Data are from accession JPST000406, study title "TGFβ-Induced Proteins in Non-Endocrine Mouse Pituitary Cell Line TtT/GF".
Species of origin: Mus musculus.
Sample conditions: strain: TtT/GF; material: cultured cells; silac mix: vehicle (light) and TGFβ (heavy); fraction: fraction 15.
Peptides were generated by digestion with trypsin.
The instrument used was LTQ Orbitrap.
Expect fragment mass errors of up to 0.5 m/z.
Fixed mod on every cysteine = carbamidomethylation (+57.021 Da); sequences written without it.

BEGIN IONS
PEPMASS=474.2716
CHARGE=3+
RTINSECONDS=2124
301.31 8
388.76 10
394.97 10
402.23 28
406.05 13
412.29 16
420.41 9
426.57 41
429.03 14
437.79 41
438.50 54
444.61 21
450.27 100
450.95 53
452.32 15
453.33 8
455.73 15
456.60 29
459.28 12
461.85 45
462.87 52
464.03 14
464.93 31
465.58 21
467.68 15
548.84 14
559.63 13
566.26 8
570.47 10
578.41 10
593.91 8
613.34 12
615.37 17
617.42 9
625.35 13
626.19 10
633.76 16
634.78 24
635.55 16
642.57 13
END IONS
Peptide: HQVIQTVHPVEK(+6.02) (prob. 35%)
Explained peaks: 570.47: b10 2+, 578.41: y10 2+ or a5, 615.37: y5, 634.78: b11 2+, 642.57: y11 2+